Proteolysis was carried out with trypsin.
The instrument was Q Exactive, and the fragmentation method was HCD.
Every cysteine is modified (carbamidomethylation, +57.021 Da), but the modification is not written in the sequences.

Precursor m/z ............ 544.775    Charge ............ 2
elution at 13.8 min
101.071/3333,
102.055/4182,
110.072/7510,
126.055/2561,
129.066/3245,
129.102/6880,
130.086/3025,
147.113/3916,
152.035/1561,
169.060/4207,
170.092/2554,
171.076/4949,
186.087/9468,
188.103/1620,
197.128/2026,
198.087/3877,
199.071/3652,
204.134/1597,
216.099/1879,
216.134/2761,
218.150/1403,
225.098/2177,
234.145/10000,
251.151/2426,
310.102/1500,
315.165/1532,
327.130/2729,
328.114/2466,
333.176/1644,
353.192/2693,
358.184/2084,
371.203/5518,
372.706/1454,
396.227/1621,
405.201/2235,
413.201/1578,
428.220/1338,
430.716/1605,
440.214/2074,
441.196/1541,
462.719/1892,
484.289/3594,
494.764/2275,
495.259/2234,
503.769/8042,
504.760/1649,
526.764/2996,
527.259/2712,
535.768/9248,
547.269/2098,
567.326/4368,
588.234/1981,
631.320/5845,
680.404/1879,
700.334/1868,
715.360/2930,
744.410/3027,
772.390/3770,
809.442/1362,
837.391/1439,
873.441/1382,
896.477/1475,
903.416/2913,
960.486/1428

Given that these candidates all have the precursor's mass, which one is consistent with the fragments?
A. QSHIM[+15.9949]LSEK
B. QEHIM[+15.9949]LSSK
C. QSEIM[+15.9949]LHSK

C, peptide QSEIM[+15.9949]LHSK. The matched b and y ions number 4 for A, 3 for B and 10 for C.

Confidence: 0.99
Labelled peaks: 101.07 (a1) | 102.06 (imm E) | 110.07 (imm H) | 129.10 (y1-H2O) | 130.09 (y1-NH3) | 147.11 (y1) | 188.10 (a2) | 198.09 (b2-H2O) | 199.07 (b2-NH3) | 216.10 (b2) | 216.13 (y2-H2O) | 225.10 (internal HS) | 234.15 (y2) | 251.15 (internal LH) | 327.13 (b3-H2O) | 328.11 (b3-NH3) | 353.19 (y3-H2O) | 371.20 (y3) | 372.71 (y6++) | 428.22 (y7-H2O++) | 440.21 (b4-H2O) | 441.20 (b4-NH3) | 462.72 (b8-H2O++) | 484.29 (y4) | 535.77 (parent-H2O++) | 567.33 (y5-CH4SO) | 588.23 (b5-NH3) | 631.32 (y5) | 680.40 (y6-CH4SO) | 700.33 (b6-H2O) | 744.41 (y6) | 837.39 (b7-H2O) | 873.44 (y7) | 960.49 (y8)